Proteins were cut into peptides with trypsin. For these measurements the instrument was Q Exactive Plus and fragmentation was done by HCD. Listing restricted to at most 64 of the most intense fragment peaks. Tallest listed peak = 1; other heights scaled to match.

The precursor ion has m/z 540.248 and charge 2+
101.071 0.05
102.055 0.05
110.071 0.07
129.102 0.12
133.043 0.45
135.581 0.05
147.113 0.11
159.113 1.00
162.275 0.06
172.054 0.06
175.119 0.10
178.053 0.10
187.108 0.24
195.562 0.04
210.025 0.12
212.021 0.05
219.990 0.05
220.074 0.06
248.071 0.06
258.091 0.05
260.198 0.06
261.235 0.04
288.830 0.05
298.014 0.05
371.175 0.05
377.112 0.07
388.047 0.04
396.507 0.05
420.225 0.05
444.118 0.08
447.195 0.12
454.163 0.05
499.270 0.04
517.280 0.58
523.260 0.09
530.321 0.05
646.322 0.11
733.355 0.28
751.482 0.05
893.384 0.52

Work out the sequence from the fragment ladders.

The neutral mass is 1078.481 Da for the 2+ precursor at m/z 540.248.

y series, reading in from the C-terminus, initial value water plus a proton (19.018):
y1 147.113: +128.095 = K
y2 260.198: +113.085 = L/I
y3 420.225: +160.027 = C(+57.02)
y4 517.280: +97.055 = P
y5 646.322: +129.042 = E
y6 733.355: +87.033 = S
y7 893.384: +160.029 = C(+57.02)
What is left from the last y ion to MH+: 186.10 = a gap that fits S + V (order open)

Partial sequence: <gap 186.10>C[Carbamidomethyl]SEPC[Carbamidomethyl]LK. Leu and Ile weigh the same, so both are written L.

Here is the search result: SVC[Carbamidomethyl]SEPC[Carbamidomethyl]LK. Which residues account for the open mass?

Gap 186.10 -> SV (186.100)
Total: 1078.479 Da calculated, 1078.481 Da from the precursor.

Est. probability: 99%
Peaks accounted for:
* 147.113 = y1
* 260.198 = y2
* 420.225 = y3
* 517.280 = y4
* 646.322 = y5
* 733.355 = y6
* 893.384 = y7
* 447.195 = y7 2+
* 187.108 = b2
* 129.102 = y1-H2O
* 499.270 = y4-H2O
* 159.113 = a2
* 220.074 = int. C[Carbamidomethyl]S-CO
* 248.071 = int. C[Carbamidomethyl]S
* 258.091 = int. PC[Carbamidomethyl]
* 371.175 = int. PC[Carbamidomethyl]L
* 377.112 = int. C[Carbamidomethyl]SE
* 102.055 = Imm-E
* 133.043 = Imm-C(cam)